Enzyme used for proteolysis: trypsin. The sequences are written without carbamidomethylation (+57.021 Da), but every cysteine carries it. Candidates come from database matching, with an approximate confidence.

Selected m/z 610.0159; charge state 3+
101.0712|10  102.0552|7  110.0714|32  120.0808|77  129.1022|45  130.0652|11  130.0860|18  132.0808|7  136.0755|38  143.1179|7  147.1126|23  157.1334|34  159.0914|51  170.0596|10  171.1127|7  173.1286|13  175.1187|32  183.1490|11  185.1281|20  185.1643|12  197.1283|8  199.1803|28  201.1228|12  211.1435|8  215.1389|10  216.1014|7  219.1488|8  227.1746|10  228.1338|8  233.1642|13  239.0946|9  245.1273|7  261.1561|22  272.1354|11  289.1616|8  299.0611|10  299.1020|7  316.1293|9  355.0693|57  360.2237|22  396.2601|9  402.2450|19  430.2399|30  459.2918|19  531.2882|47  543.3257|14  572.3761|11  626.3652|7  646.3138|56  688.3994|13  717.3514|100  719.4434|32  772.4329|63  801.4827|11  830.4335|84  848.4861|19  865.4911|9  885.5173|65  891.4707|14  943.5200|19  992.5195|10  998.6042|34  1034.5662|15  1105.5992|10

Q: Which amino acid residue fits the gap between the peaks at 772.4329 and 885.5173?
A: Observed 113.0844, residue mass 113.0841, matched to leucine or isoleucine (L/I).

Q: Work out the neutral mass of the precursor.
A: By the relation M = (m/z − 1.00728) × 3, M is 1827.026 Da.

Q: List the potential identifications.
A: KGPIFTQLLLADEINR
Conf.: 99%
Runners-up: nothing close

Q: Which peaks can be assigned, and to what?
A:
717.3514: y6
830.4335: y7
120.0808: Imm-F
885.5173: b8
772.4329: b7
646.3138: y5
531.2882: y4
157.1334: internal LA-CO
998.6042: b9
175.1187: y1
199.1803: internal LL-CO
185.1281: internal LA
402.2450: y3
943.5200: y8
543.3257: b5
183.1490: internal PI-CO
272.1354: y2-NH3
227.1746: internal LL
101.0712: Imm-Q
396.2601: b4
289.1616: y2
228.1338: internal IN
211.1435: internal PI
102.0552: Imm-E
626.3652: b6-H2O

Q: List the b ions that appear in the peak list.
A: b4, b5, b7, b8 and b9.